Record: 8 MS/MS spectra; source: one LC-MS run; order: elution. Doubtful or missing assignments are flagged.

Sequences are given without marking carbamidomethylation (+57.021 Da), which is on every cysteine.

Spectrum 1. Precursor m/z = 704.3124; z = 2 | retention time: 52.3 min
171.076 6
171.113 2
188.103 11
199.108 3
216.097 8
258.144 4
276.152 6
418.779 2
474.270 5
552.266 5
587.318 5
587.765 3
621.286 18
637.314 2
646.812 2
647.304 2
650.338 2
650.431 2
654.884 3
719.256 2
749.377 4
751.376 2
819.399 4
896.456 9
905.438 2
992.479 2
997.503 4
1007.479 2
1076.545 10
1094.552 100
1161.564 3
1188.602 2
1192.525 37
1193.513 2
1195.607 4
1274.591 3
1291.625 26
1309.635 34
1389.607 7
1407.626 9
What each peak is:
mz,ion
276.15,y2 +EK
552.27,y4 +FE
719.26,y5 +S[+79.9663]
1192.53,y9
647.30,y10²⁺ +T
216.10,b2 +NT
258.14,y2-H2O
621.29,y5-H3PO4
749.38,y6-H3PO4
896.46,y7-H3PO4
997.50,y8-H3PO4
1094.55,y9-H3PO4
587.77,y9-H2O²⁺
1195.61,y10-H3PO4
905.44,b8-H3PO4
188.10,a2
171.11,internal-TP-CO
199.11,internal-TP
474.27,internal-PTFK
Likeliest peptide: NTPTFKS[+79.9663]FEEK (0.99)

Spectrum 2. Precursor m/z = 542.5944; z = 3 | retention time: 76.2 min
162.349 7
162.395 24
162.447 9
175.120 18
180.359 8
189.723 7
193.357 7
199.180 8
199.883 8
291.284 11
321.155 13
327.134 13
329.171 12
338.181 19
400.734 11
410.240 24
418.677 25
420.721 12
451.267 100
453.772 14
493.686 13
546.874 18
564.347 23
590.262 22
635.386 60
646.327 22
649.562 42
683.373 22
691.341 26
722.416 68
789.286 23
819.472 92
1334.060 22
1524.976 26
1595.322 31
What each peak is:
mz,ion
175.12,y1 +R
338.18,y2 +Y
451.27,y3 +L
564.35,y4 +I
635.39,y5 +A
722.42,y6 +S
819.47,y7 +P
410.24,y7²⁺
321.16,y2-NH3
789.29,b8-H2O
Likeliest peptide: GS[+79.9663]SGSHLTPSAILYR (0.35) or GSS[+79.9663]GSHLTPSAILYR (0.30) or GSSGS[+79.9663]HLTPSAILYR (0.25) or GSSGSHLT[+79.9663]PSAILYR (0.10)
Localization is not certain.

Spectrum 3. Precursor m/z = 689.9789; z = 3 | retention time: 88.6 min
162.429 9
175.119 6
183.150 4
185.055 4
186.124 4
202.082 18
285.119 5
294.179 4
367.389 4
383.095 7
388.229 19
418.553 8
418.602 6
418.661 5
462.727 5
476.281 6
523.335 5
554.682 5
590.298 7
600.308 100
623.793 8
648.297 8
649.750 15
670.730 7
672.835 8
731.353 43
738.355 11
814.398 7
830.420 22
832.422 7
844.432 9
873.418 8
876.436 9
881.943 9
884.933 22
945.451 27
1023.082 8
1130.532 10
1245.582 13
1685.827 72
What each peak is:
mz,ion
175.12,y1 +R
388.23,y3 +VN
600.31,y5 +PD
731.35,y6 +M
830.42,y7 +V
945.45,y8 +D
1245.58,y11 +DGK
672.84,y12²⁺ +V
738.36,y13²⁺ +M
1685.83,y15 +PI
202.08,b2 +SN
383.10,b3 +T[+79.9663]
884.93,y16-H3PO4²⁺
185.06,b2-NH3
285.12,b3-H3PO4
186.12,internal-GK
Likeliest peptide: SNT[+79.9663]PIMVDGKDVMPDVNR (0.99)

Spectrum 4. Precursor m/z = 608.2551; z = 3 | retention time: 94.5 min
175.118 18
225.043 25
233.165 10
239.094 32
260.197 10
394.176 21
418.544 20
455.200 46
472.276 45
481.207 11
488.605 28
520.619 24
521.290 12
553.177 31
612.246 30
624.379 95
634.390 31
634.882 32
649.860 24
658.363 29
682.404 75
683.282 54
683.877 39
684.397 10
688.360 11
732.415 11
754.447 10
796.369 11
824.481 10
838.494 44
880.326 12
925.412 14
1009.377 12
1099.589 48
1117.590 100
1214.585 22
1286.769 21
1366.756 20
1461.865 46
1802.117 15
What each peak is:
mz,ion
394.18,y3 +SCK
481.21,y4 +S
612.25,y5 +M
683.28,y6 +A
796.37,y7 +I
925.41,y8 +E
553.18,b4
455.20,b4-H3PO4
1009.38,b8-H2O
Likeliest peptide: RDS[+79.9663]NPFTEIAMSSCK (0.99)

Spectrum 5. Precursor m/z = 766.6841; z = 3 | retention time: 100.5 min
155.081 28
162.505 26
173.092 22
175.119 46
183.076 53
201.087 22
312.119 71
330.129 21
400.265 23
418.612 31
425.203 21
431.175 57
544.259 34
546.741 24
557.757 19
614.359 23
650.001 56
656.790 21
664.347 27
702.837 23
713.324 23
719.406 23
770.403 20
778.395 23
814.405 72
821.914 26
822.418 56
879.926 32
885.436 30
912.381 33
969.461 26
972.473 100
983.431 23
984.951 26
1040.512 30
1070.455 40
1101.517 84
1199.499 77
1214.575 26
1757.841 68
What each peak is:
mz,ion
175.12,y1 +R
400.27,y3 +PK
912.38,y7
983.43,y8 +A
1070.46,y9 +S
1199.50,y10 +E
656.79,y11²⁺ +I
713.32,y12²⁺ +L
984.95,y17²⁺
201.09,b2 +EA
330.13,b3 +E
814.41,y7-H3PO4
885.44,y8-H3PO4
972.47,y9-H3PO4
1101.52,y10-H3PO4
664.35,y12-H3PO4²⁺
778.40,y14-H3PO4²⁺
821.91,y15-H3PO4²⁺
1757.84,y16-H3PO4
183.08,b2-H2O
312.12,b3-H2O
425.20,b4-H2O
173.09,a2
431.18,internal-LDSD
Likeliest peptide: EAELDSDLLIESASEES[+79.9663]PKR (0.95)

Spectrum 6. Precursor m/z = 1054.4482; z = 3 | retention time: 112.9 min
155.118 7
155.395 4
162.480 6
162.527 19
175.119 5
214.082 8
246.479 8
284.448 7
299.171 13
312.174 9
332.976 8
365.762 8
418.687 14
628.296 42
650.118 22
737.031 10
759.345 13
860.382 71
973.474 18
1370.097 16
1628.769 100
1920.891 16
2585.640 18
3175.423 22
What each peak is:
mz,ion
175.12,y1 +R
312.17,y2 +H
628.30,y5 +GQM
759.35,y6 +M
860.38,y7 +T
973.47,y8 +I
1628.77,y14
214.08,b3-H3PO4
Likeliest peptide: SGS[+79.9663]IGGPDTFNMGTMPSSQQQITMGQMHR (0.40) or SGSIGGPDT[+79.9663]FNMGTMPSSQQQITMGQMHR (0.20) or SGSIGGPDTFNMGT[+79.9663]MPSSQQQITMGQMHR (0.15) or S[+79.9663]GSIGGPDTFNMGTMPSSQQQITMGQMHR (0.15)
Localization is not certain.

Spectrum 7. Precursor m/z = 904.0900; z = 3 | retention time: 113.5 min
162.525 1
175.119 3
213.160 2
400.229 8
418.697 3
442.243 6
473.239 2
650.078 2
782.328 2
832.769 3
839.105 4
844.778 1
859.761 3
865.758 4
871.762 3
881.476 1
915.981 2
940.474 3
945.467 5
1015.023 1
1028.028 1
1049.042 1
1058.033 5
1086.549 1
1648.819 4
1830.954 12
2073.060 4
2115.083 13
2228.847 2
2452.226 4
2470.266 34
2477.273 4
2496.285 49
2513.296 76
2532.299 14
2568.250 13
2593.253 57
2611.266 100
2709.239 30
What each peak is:
mz,ion
175.12,y1 +R
400.23,y3 +PQ
782.33,y7
442.24,b4
418.70,b8²⁺
881.48,b16²⁺
1830.95,b17-H3PO4
915.98,b17-H3PO4²⁺
Likeliest peptide: ARVDHGAEIVMEALRLS[+79.9663]GGTS[+79.9663]PQR (0.80) or ARVDHGAEIVMEALRLS[+79.9663]GGT[+79.9663]SPQR (0.10)
Localization is not certain.

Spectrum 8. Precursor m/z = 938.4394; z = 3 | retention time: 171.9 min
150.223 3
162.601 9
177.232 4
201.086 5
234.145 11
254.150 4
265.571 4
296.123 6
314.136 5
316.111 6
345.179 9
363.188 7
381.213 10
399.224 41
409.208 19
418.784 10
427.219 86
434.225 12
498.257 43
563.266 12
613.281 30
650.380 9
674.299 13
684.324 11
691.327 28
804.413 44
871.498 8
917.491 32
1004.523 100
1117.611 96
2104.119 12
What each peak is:
mz,ion
234.15,y2 +SK
363.19,y3 +E
434.23,y4 +A
563.27,y5 +E
691.33,y6 +Q
804.41,y7 +L
917.49,y8 +L
1004.52,y9 +S
1117.61,y10 +I
314.14,b3 +[-17.0265]-QTT
427.22,b4 +L
498.26,b5 +A
613.28,b6 +D
684.32,b7 +A
345.18,y3-H2O
674.30,y6-NH3
296.12,b3-H2O
409.21,b4-H2O
399.22,a4
201.09,internal-AE
Likeliest peptide: [-17.0265]-QTTLADAEQSSVES[+79.9663]SVISLLQEAESK (0.30) or [-17.0265]-QTTLADAEQSS[+79.9663]VESSVISLLQEAESK (0.25) or [-17.0265]-QTTLADAEQS[+79.9663]SVESSVISLLQEAESK (0.20) or [-17.0265]-QTTLADAEQSSVESS[+79.9663]VISLLQEAESK (0.20)
Localization is not certain.

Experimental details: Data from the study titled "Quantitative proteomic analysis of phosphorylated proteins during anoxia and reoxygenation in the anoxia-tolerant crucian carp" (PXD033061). The sample was prepared from Carassius carassius. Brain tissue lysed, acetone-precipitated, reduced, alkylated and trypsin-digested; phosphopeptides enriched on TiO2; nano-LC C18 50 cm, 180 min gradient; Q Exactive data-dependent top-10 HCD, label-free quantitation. Sample details: material: brain; extract: phosphopeptides (TiO2 enrichment). Protease used: trypsin. The spectra were recorded on Q Exactive.